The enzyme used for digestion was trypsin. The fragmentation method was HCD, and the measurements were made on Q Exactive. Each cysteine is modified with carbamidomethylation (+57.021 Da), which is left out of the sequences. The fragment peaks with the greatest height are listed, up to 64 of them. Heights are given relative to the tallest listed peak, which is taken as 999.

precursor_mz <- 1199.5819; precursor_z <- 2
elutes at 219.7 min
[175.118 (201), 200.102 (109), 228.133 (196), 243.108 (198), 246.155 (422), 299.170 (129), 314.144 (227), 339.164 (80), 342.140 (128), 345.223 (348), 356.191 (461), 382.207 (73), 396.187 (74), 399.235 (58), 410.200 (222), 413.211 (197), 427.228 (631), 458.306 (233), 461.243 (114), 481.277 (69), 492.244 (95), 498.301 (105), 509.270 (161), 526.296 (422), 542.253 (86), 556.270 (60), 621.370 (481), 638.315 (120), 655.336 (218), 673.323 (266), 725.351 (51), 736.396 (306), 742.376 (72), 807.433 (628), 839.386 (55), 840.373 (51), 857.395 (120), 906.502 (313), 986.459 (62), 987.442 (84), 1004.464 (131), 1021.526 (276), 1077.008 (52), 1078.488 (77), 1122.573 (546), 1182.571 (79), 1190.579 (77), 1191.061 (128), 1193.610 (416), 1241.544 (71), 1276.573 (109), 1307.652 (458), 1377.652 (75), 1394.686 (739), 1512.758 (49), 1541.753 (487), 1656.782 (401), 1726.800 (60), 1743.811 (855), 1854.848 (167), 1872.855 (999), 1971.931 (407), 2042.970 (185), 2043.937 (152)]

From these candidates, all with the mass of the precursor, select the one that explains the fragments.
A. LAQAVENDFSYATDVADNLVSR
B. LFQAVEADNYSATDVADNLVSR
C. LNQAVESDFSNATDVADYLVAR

C, LNQAVESDFSNATDVADYLVAR. Matched b and y ions stand at 1 for A, 1 for B and 29 for C.

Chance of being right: 98%
Fragment annotation: y17 1872.855; y16 1743.811; y13 1394.686; b4 427.228; y7 807.433; y10 1122.573; y14 1541.753; y5 621.370; b3 356.191; y12 1307.652; y2 246.155; b5 526.296; y11 1193.610; y18 1971.931; y15 1656.782; y3 345.223; y8 906.502; y6 736.396; y9 1021.526; y4 458.306; int(NQA) 314.144; b4-NH3 410.200; b6 655.336; y1 175.118; int(NQ) 243.108; int(NQAV) 413.211; b2 228.133; y19 2042.970; y17-H2O 1854.848; b5-NH3 509.270; b9 1004.464; int(QAV) 299.170; precursor-NH3²⁺ 1191.061; b6-NH3 638.315; b8 857.395; int(QA) 200.102; b12 1276.573; a5 498.301; b9-NH3 987.442; b3-NH3 339.164; precursor-H2O²⁺ 1190.579; b7 742.376; y18²⁺ 986.459; y16-NH3 1726.800; a4 399.235; b8-H2O 839.386; y20-H2O²⁺ 1077.008; b8-NH3 840.373